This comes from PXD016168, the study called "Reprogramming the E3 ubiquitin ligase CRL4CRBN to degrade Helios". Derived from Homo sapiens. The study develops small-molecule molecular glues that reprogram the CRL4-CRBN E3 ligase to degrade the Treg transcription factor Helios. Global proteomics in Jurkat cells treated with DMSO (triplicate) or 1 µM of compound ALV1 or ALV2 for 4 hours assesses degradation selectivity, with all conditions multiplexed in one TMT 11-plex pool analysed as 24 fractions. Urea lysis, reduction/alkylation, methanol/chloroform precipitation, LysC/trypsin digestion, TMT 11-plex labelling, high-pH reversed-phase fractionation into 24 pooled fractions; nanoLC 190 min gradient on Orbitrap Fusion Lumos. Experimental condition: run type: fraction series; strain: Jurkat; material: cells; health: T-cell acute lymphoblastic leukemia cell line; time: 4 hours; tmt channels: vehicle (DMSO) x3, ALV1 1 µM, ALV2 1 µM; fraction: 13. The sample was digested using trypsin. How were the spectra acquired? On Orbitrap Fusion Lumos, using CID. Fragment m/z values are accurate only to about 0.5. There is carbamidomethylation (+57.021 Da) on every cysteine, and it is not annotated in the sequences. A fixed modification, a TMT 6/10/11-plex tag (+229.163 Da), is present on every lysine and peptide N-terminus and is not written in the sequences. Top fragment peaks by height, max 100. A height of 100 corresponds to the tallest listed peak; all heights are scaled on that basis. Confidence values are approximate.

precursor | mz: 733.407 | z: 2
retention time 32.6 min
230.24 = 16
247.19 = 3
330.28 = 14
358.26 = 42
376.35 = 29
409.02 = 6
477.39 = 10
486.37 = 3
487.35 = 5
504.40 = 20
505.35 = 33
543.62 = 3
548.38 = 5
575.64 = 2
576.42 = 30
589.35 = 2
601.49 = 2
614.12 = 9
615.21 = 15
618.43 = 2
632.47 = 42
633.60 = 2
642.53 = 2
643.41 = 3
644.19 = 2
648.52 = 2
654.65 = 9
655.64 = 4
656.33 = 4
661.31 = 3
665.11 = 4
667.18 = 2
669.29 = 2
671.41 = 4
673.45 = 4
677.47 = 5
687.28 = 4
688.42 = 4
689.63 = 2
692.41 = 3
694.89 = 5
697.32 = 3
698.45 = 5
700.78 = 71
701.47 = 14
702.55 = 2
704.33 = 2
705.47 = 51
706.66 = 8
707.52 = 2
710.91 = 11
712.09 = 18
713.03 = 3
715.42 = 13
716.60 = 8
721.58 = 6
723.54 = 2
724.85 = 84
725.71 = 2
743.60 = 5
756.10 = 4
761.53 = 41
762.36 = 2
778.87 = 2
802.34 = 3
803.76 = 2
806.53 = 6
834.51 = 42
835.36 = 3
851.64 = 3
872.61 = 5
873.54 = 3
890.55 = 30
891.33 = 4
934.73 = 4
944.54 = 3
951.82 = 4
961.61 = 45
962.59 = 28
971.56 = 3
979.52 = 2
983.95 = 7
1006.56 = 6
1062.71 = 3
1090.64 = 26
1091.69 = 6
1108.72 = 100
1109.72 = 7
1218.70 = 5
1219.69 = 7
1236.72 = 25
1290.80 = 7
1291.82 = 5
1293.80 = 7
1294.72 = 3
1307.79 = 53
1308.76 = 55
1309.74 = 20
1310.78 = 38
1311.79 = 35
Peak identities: 330.28 a1 | 358.26 b1 | 376.35 y1 | 477.39 a2 | 486.37 y2-18 | 504.40 y2 | 505.35 b2 | 548.38 a3 | 576.42 b3 | 632.47 y3 | 633.60 y3 M+1 | 677.47 a4 | 688.42 b4-17 | 705.47 b4 | 706.66 b4 M+1 | 724.85 precursor-18^2 | 743.60 y4-18 | 761.53 y4 | 762.36 y4 M+1 | 806.53 a5 | 834.51 b5 | 835.36 b5 M+1 | 872.61 y5-18 | 890.55 y5 | 961.61 y6 | 962.59 b6 | 1090.64 b7 | 1108.72 y7 | 1109.72 y7 M+1
Peptide: QFAEEQQK
P(correct): 99%
Formula: C59[13C]8H106N14[15N]2O20
Theoretical neutral mass: 1464.7978 Da
Backbone bonds with an ion: 7 of 7
From protein: Synergin gamma (SYNRG, Q9UMZ2)
Protein positions: 118-125
Taxon: Homo sapiens
Precursor neutral mass: 1464.799 Da
Order taken from the database: none